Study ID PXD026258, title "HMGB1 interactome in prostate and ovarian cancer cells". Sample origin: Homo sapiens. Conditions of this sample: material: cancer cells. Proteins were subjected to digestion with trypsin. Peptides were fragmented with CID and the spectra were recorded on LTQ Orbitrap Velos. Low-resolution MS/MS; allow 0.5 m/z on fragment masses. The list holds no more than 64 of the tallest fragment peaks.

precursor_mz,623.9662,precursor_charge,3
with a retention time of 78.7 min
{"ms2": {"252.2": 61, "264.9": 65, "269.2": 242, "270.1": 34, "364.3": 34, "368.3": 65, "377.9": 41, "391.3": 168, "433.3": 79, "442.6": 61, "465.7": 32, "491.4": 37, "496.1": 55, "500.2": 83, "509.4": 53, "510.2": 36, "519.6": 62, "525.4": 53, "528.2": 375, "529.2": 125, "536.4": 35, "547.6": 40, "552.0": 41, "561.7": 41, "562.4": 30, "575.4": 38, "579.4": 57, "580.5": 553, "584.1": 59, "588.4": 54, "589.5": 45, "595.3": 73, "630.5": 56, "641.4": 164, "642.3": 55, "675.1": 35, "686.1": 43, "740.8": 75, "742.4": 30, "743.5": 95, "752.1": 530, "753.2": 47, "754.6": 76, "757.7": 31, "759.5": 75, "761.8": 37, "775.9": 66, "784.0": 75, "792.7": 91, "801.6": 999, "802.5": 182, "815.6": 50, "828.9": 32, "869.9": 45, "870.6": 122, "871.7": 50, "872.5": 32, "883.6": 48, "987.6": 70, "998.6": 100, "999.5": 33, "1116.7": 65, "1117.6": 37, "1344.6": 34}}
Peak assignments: y3 +SER (391.3), y4 +H (528.2), y4^2 (264.9), y5 +L (641.4), y6 +L (754.6), y6^2 (377.9), y7 +E (883.6), y7^2 (442.6), y8 +D (998.6), y8^2 (500.2), y12^2 (752.1), y13^2 +V (801.6), y14^2 +H (869.9), y14^3 (580.5), b2 +MH (269.2), b3 +V (368.3), b6 +DEF (759.5), b8 +ID (987.6), b9 +E (1116.7), b13^2 (784.0), y13-H2O^2 (792.7), y4 isotope (529.2), y5 isotope (642.3), y8 isotope (999.5), b9 isotope (1117.6)
Peptide call: MHVDEFIDELLHSER [secure]
Molecular formula: C81H124N22O27S
Bonds covered: 11 of 14
Protein: Pre-mRNA-splicing factor 38A (PRPF38A, Q8NAV1)
Location: 142-156
Taxon: Homo sapiens
Precursor neutral mass: 1868.877 Da
Peptide ends: one end was not made by the enzyme
Residues whose order the peaks leave open: D4-F6, E14-R15